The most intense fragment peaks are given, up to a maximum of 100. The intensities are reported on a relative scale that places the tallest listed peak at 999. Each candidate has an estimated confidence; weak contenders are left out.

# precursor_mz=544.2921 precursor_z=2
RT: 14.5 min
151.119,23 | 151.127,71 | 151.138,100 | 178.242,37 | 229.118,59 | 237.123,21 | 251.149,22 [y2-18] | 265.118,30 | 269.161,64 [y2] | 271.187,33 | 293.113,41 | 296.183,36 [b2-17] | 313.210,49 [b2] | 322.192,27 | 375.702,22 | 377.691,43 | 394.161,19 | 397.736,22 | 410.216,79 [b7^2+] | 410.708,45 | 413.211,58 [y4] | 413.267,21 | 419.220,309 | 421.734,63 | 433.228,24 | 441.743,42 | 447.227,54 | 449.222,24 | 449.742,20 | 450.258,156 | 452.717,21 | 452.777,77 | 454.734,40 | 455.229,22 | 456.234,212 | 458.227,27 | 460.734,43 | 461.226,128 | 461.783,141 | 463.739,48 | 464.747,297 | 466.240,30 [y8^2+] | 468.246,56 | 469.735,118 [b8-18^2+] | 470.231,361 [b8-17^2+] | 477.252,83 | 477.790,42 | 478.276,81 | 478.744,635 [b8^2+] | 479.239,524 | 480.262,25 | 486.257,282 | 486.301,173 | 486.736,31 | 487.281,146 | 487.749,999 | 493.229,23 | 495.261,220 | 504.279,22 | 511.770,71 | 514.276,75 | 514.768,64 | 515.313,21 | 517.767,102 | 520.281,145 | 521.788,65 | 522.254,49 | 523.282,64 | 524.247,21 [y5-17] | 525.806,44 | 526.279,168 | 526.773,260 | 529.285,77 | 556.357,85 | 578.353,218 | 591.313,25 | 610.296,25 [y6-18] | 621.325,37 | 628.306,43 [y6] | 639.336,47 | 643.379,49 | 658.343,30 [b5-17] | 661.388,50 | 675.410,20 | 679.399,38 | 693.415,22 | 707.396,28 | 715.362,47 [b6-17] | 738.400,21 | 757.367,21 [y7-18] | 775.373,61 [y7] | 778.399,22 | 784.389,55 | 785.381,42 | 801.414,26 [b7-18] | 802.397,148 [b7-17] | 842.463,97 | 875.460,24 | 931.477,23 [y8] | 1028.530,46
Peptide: RRFSQGSHL
Match probability: 99%
Also possible: nothing close
Mods: none; Chemical formula: C46H74N18O13; Calculated mass: 1086.5683 Da; Precursor mass error: +1.3 ppm; Backbone bonds with an ion: 6 of 8; Protein match: DNA-binding protein REPIN1 (REPIN1, Q9BWE0); Neutral mass: 1086.570 Da

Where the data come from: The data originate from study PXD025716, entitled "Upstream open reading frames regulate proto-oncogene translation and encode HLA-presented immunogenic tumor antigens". The sample was taken from Homo sapiens. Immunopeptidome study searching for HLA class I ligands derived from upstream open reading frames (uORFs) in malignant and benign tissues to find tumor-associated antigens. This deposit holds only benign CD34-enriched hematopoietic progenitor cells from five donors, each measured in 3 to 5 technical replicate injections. Conditions of this sample: material: CD34-enriched hematopoietic progenitor cells from mobilized blood; clinical group: benign (no hematological malignancy); extract: HLA class I peptides (W6/32 immunoaffinity); method: nano-LC-MS/MS, Orbitrap Fusion Lumos, CID, positive. The analysis was done without digesting the sample with a protease. Fragmentation type: CID.